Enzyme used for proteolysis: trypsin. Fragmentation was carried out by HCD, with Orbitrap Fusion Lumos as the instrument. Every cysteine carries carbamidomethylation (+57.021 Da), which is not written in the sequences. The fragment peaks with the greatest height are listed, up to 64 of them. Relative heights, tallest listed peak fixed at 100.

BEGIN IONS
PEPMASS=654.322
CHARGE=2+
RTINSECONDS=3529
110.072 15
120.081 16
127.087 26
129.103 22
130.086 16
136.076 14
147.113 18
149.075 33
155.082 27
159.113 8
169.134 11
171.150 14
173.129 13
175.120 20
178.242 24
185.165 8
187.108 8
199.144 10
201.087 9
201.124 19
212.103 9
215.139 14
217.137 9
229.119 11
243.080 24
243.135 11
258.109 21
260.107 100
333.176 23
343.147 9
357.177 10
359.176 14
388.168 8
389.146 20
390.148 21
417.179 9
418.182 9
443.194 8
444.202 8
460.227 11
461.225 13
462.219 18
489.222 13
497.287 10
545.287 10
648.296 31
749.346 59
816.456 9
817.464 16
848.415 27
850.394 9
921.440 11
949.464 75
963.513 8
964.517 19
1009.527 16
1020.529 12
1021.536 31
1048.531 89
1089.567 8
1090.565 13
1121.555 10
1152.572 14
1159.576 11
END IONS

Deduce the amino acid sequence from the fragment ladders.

For the precursor at m/z 654.322 in charge state 2+, the neutral mass is 1306.629 Da.

y-ion ladder, read starting at the C-terminus, from H2O plus a proton (19.018):
y1 147.113: +128.095 = K
y ion 333.176: +186.063 = perhaps W, or A + D, or E + G (order unknown)
y ion 462.219: +129.043 = E
y ion 648.296: +186.077 = W
y ion 749.346: +101.050 = T
y ion 848.415: +99.069 = V
y ion 949.464: +101.049 = T
y ion 1048.531: +99.067 = V
Gap between the last y ion and the whole peptide (MH+): 259.11 = perhaps C(+57.02) + V, or M + Q (order unknown)

b fragments, read from the N-terminus, starting with one proton (1.007):
b2 260.107: +259.100 = perhaps C(+57.02) + V, or M + Q (order unknown)
b3 359.176: +99.069 = V
b4 460.227: +101.051 = T

Sequence with mass gaps: <gap 259.100>VTVTWE<gap 186.063>K.

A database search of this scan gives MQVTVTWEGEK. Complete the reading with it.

MQ accounts for the 259.100 gap (calc. 259.099).
GE accounts for the 186.063 gap (calc. 186.064).
Calculated mass 1306.623 Da; observed 1306.629 Da.

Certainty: almost certain
Fragment assignments: 147.113 is y1; 333.176 is y3; 462.219 is y4; 648.296 is y5; 749.346 is y6; 848.415 is y7; 949.464 is y8; 1048.531 is y9; 260.107 is b2; 359.176 is b3; 460.227 is b4; 129.103 is y1-H2O; 130.086 is y1-NH3; 243.080 is b2-NH3; 443.194 is b4-NH3; 173.129 is int. VT-CO; 201.124 is int. VT; 417.179 is int. TWE